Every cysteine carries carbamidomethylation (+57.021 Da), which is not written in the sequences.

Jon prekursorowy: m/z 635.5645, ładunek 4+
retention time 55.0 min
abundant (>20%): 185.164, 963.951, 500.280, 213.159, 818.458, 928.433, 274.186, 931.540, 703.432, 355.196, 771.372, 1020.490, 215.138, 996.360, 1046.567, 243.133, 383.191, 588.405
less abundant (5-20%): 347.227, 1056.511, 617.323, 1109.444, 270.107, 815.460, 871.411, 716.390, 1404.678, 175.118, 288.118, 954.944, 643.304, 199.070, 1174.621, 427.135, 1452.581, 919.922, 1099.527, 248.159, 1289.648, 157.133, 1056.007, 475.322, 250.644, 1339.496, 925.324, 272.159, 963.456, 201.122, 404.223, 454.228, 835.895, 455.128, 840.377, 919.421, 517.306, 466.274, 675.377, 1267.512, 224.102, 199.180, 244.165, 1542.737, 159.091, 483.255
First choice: VLESAIANAEHN[+0.9840]DGADIDDLKVTK
Match confidence: 0.98
Chemical formula: C107H175N29O42; Precursor mass error: -6.3 ppm; Explained intensity: 61%; Backbone bonds with an ion: 20 of 23
Fragment annotation:
  185.164 a(2)
  201.122 VT internal
  213.159 b(2)
  215.138 LE-CO internal
  243.133 LE internal
  248.159 y(2)
  270.107 ESA-H2O internal
  272.159 SAI internal
  288.118 ESA internal
  347.227 y(3)
  466.274 y(8) 2+
  475.322 y(4)
  588.405 y(5)
  703.432 y(6)
  771.372 y(14) 2+
  818.458 y(7)
  835.895 y(15) 2+
  871.411 y(16) 2+
  919.421 y(17)-H2O 2+
  919.922 y(17)-NH3 2+
  928.433 y(17) 2+
  931.540 y(8)
  954.944 y(18)-H2O 2+
  963.951 y(18) 2+
  1020.490 y(19) 2+
  1046.567 y(9)
  1056.007 y(20) 2+
  1056.511 y(20) 2+ isotope
  1099.527 y(21) 2+
  1174.621 y(11)
  1289.648 y(12)
  1404.678 y(13)

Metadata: Digestion: trypsin. Note that the data were acquired on Orbitrap Fusion Lumos with HCD fragmentation.